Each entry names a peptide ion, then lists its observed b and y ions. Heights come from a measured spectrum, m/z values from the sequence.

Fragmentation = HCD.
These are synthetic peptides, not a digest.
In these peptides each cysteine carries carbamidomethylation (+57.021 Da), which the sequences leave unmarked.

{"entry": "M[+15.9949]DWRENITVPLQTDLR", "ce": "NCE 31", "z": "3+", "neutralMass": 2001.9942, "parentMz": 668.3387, "peaks": [[175.119, 3, "y1"], [263.070, 2, "b2"], [288.203, 24, "y2"], [367.650, 1, "b5++"], [403.230, 1, "y3"], [421.740, 25, "y7++"], [424.671, 11, "b6++"], [449.149, 1, "b3"], [471.274, 1, "y8++"], [481.213, 4, "b7++"], [504.278, 6, "y4"], [531.737, 7, "b8++"], [581.271, 1, "b9++"], [605.250, 1, "b4"], [632.336, 18, "y5"], [734.293, 1, "b5"], [745.420, 12, "y6"], [842.473, 100, "y7"], [848.336, 17, "b6"], [941.541, 8, "y8"], [961.420, 6, "b7"], [1042.589, 6, "y9"], [1062.467, 9, "b8"], [1161.536, 11, "b9"]]}

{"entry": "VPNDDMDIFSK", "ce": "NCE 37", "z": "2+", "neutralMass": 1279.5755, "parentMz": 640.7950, "peaks": [[147.113, 59, "y1"], [197.128, 25, "b2"], [234.145, 100, "y2"], [311.171, 7, "b3"], [381.213, 82, "y3"], [494.297, 40, "y4"], [591.261, 36, "y10++"], [609.324, 24, "y5"], [740.365, 26, "y6"], [855.392, 19, "y7"], [970.419, 40, "y8"], [1084.462, 61, "y9"]]}

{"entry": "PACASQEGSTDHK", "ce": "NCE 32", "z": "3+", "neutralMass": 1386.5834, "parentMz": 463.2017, "peaks": [[147.113, 33, "y1"], [169.097, 26, "b2"], [284.172, 82, "y2"], [294.143, 14, "y5++"], [322.654, 13, "y6++"], [329.128, 59, "b3"], [399.199, 15, "y3"], [400.165, 54, "b4"], [487.197, 39, "b5"], [494.720, 3, "y9++"], [500.246, 27, "y4"], [587.278, 37, "y5"], [610.254, 5, "y11++"], [615.255, 22, "b6"], [644.300, 100, "y6"], [773.342, 39, "y7"], [988.433, 4, "y9"], [1059.470, 5, "y10"]]}

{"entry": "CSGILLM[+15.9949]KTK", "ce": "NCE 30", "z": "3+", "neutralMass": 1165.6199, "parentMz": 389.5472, "peaks": [[147.113, 100, "y1"], [248.070, 31, "b2"], [248.160, 39, "y2"], [305.091, 78, "b3"], [318.691, 25, "y5++"], [375.233, 58, "y6++"], [376.255, 36, "y3"], [418.175, 62, "b4"], [431.775, 8, "y7++"], [460.286, 34, "y8++"], [503.802, 23, "y9++"], [523.291, 99, "y4"], [531.260, 23, "b5"], [636.375, 67, "y5"], [749.459, 48, "y6"]]}

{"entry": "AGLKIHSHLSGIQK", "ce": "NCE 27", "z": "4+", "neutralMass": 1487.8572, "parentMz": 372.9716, "peaks": [[129.066, 16, "b2"], [147.113, 29, "y1"], [194.631, 1, "y3++"], [242.150, 6, "b3"], [266.658, 2, "y5++"], [275.171, 22, "y2"], [282.164, 2, "b8+++"], [310.698, 1, "b6++"], [323.200, 3, "y6++"], [336.186, 2, "y9+++"], [348.870, 6, "b10+++"], [354.214, 2, "b7++"], [367.877, 2, "b11+++"], [370.245, 2, "b4"], [373.880, 1, "y10+++"], [388.255, 7, "y3"], [391.730, 11, "y7++"], [405.572, 1, "b12+++"], [416.579, 22, "y11+++"], [422.743, 37, "b8++"], [435.246, 15, "y8++"], [445.277, 37, "y4"], [454.273, 18, "y12+++"], [473.281, 100, "y13+++"], [479.285, 9, "b9++"], [483.329, 4, "b5"], [503.775, 34, "y9++"], [522.801, 5, "b10++"], [532.309, 68, "y5"], [551.312, 50, "b11++"], [560.317, 39, "y10++"], [607.854, 5, "b12++"], [620.388, 6, "b6"], [624.365, 39, "y11++"], [645.393, 24, "y6"], [707.420, 10, "b7"], [709.417, 1, "y13++"], [782.452, 8, "y7"], [844.479, 3, "b8"], [869.484, 13, "y8"], [1006.543, 2, "y9"], [1101.616, 2, "b11"]]}